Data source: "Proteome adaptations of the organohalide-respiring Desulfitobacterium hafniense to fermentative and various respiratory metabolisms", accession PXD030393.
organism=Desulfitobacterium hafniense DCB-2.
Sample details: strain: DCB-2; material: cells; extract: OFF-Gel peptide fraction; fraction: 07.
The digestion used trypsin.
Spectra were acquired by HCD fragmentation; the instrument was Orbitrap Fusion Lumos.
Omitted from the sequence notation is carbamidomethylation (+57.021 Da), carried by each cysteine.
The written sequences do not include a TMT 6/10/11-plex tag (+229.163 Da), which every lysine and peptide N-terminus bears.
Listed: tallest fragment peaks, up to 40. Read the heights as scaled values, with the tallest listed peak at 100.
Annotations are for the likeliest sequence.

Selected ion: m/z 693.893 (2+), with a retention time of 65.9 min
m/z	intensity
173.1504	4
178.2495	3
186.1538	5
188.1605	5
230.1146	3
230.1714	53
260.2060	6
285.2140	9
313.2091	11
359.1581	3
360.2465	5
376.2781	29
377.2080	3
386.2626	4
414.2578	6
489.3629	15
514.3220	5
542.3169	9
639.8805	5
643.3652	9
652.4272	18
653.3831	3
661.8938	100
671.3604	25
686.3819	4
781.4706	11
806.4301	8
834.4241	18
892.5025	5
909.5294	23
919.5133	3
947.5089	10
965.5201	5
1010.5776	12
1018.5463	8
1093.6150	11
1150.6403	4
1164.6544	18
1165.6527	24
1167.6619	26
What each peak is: 376.2781 y1, 489.3629 y2, 652.4272 y3, 781.4706 y4, 909.5294 y5, 1010.5776 y6, 377.2080 b1, 892.5025 y5-NH3, 414.2578 b2-CH4SO, 542.3169 b3-CH4SO, 671.3604 b4-CH4SO, 834.4241 b5-CH4SO, 947.5089 b6-CH4SO, 661.8938 prec-CH4SO^2+, 359.1581 int. TQE, 230.1714 tag ion
Best match: M[Oxidation]TQEYLK
How sure: confident
Calculated monoisotopic mass: 1385.7630 Da; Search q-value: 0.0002; Organism: Desulfitobacterium hafniense